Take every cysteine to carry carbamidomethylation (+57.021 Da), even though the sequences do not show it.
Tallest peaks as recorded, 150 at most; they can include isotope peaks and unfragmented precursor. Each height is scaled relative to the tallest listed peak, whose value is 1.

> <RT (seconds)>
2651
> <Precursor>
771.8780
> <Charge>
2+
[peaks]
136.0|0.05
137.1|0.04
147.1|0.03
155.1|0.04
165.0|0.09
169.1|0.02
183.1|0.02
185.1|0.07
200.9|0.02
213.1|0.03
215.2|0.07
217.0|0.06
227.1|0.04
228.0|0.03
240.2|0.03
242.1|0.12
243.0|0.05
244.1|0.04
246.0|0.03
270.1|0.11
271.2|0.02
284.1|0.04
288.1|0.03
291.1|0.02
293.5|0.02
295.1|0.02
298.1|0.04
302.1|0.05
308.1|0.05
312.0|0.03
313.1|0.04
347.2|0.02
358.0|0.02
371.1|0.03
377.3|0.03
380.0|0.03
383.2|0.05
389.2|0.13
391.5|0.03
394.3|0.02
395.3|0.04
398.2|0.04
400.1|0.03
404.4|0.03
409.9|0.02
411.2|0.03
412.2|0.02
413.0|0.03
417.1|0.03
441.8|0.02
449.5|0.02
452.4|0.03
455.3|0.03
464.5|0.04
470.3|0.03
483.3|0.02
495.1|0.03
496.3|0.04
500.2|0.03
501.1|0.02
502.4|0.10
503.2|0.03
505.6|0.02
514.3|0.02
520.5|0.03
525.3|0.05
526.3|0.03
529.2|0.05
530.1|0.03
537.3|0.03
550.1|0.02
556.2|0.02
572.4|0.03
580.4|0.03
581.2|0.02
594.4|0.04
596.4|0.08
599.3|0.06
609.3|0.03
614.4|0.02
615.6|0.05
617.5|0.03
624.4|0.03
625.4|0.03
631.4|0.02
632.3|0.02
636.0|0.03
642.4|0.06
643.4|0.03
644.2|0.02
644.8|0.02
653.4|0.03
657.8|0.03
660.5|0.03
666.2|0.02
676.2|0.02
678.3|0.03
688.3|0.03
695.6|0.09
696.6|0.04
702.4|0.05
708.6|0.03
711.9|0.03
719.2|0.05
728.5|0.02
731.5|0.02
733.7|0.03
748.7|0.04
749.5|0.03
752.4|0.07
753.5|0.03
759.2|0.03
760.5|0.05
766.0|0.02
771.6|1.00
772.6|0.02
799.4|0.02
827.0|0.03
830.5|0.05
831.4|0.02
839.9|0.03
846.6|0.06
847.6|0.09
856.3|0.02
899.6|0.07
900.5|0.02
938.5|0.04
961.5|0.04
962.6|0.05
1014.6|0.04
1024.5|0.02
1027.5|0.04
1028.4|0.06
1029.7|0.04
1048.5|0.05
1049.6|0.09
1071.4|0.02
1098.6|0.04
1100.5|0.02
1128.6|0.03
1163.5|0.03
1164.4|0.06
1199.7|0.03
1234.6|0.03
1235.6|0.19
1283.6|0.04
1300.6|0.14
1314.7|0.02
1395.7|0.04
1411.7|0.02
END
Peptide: IEDGNDFGVAIQEK[Label:13C(6)15N(2)] - 99%
Chemical formula: C60[13C]6H103N15[15N]2O25 | Precursor error: -2.5 ppm | Intensity explained: 14% | Bonds covered: 9 of 13 | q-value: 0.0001 | Organism: Homo sapiens | Observed mass: 1541.741 Da | Residues whose order the peaks leave open: I1-E2, D3-G4, I11-E13
Peak identities: y1 at 155.1, a2 at 215.2, y3-H2O at 394.3, y3-NH3 at 395.3, y4 at 525.3, b5 at 529.2, y5 at 596.4, y6 at 695.6, y6 isotope at 696.6, y7 at 752.4, y7 isotope at 753.5, y8 at 899.6, y8 isotope at 900.5, y9 at 1014.6, y10 at 1128.6, y12-NH3 at 1283.6, y12 at 1300.6, y13-H2O at 1411.7

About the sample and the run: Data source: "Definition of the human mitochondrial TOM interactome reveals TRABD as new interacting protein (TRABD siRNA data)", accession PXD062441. The biological source of the sample is Homo sapiens. Recorded for this sample: strain: HEK293 Flp-In T-REx; material: whole cell lysate; medium: SILAC DMEM high glucose with 10% dialyzed FBS; time: 72 h after siRNA transfection; silac mix: TRABD siRNA versus non-targeting siRNA. Proteolytic enzyme: trypsin. Fragmentation by HCD; spectra measured on Orbitrap Ascend. Fragment masses are of low resolution, good to about 0.5 m/z.